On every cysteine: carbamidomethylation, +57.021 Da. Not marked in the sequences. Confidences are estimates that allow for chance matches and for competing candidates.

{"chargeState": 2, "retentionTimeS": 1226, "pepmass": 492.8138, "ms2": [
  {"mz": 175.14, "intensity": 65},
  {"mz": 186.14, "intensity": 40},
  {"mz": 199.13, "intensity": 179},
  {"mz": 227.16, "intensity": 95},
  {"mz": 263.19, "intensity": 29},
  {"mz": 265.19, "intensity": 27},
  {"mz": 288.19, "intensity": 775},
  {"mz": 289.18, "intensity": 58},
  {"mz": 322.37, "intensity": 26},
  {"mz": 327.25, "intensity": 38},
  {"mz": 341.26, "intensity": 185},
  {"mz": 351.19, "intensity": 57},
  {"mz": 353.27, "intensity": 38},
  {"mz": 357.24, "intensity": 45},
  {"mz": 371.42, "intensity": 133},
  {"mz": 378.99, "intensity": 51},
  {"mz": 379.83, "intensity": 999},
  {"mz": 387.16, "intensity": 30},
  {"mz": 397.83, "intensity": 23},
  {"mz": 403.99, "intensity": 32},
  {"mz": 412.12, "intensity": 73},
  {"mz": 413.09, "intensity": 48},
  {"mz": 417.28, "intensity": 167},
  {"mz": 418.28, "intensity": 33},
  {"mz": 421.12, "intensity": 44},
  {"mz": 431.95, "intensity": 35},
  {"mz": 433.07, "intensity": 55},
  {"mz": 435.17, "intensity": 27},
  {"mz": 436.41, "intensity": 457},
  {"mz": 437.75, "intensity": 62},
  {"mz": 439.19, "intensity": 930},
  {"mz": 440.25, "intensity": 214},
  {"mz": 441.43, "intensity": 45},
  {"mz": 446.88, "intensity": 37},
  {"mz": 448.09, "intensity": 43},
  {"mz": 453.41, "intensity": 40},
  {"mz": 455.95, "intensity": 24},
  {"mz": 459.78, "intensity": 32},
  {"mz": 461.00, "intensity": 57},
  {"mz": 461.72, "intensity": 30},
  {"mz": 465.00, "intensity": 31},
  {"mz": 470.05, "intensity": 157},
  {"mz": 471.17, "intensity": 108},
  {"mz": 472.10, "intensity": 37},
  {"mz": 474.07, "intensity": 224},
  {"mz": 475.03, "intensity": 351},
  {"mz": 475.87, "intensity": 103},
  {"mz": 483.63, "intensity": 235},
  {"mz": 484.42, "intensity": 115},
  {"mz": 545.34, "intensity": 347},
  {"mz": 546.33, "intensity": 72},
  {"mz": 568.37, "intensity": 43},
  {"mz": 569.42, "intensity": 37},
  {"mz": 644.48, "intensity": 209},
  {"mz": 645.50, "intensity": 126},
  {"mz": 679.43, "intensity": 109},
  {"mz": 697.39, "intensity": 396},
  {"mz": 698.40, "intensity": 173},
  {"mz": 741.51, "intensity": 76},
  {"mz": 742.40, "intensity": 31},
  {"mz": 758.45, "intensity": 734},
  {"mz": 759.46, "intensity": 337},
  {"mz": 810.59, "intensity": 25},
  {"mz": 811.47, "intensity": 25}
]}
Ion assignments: y1+ +R at 175.14 | y2+ +I at 288.19 | y3+ +E at 417.28 | y4+ +K at 545.34 | y5+ +V at 644.48 | y6+ +N at 758.45 | y6++ at 379.83 | y7++ +I at 436.41 | b2+ +II at 227.16 | b3+ +N at 341.26 | b5+ +VK at 568.37 | b6+ +E at 697.39 | b7+ +I at 810.59 | y6-NH3+ at 741.51 | b6-H2O+ at 679.43 | a2+ at 199.13 | prec-H2O++ at 483.63 | y3+ isotope at 418.28 | y4+ isotope at 546.33 | b6+ isotope at 698.40 | y6-NH3+ isotope at 742.40 | y6+ isotope at 759.46
Peptide: IINVKEIR [near certain, 99%]
Modified residues: none; Formula: C44H81N13O12; Share of listed intensity explained: 61%; Cleavages seen: 7 of 7; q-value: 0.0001; Source protein: Translation initiation factor IF-3 (infC, P65139); Position in protein: 86-93; Organism: Staphylococcus aureus

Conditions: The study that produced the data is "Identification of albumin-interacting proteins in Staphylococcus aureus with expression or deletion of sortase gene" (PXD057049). Organism(s): Staphylococcus aureus. Sample details: genotype: wild type; treatment: albumin bait; extract: albumin pull-down. The digest was prepared with trypsin. Fragment spectra were generated by CID and measured on LTQ Orbitrap Elite. Fragments were measured at unit resolution, so match them within 0.5 m/z.